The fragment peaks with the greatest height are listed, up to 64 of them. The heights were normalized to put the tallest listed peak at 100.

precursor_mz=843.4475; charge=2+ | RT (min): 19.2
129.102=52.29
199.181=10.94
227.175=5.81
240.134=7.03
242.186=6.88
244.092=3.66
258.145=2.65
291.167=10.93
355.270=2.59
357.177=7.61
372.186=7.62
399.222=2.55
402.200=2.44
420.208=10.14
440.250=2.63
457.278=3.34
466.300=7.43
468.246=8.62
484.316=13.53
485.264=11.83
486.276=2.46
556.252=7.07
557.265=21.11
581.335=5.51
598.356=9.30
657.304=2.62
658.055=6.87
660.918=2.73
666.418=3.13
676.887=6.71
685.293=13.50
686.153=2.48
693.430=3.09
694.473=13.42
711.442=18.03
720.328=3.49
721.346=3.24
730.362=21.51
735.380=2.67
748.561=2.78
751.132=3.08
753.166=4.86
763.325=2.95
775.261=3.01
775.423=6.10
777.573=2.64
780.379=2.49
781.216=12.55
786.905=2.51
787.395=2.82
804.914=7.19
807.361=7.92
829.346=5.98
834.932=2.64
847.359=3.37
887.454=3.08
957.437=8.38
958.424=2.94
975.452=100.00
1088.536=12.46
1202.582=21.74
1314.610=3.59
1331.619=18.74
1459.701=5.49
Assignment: LLKENLPASYHEGSK (very high, 99%)
Mods: none; Error: +1.2 ppm; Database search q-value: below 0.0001; Order taken from the database: P7-A8, G13-K15
Annotation: 291.167 is y3 | 420.208 is y4 | 557.265 is y5 | 720.328 is y6 | 807.361 is y7 | 975.452 is y9 | 1088.536 is y10 | 1202.582 is y11 | 1331.619 is y12 | 1459.701 is y13 | 730.362 is y13++ | 786.905 is y14++ | 227.175 is b2 | 355.270 is b3 | 484.316 is b4 | 598.356 is b5 | 711.442 is b6 | 129.102 is y1-H2O | 402.200 is y4-H2O | 957.437 is y9-H2O | 958.424 is y9-NH3 | 657.304 is y12-H2O++ | 466.300 is b4-H2O | 581.335 is b5-NH3 | 693.430 is b6-H2O | 199.181 is a2 | 834.932 is parent-NH3++ | 240.134 is internal KE-H2O | 242.186 is internal LK | 244.092 is internal EN | 258.145 is internal KE | 357.177 is internal ENL | 372.186 is internal KEN | 556.252 is internal PASYH | 685.293 is internal PASYHE

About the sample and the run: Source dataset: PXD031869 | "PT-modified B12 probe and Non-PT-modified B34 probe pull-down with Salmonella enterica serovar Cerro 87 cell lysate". Source species: Salmonella enterica subsp. enterica serovar Cerro. Conditions of this sample: strain: Cerro 87; material: cell lysate pull-down; medium: LB; treatment: PT-modified DNA probe B12 pull-down. Proteolysis was carried out with trypsin. Source instrument: Q Exactive.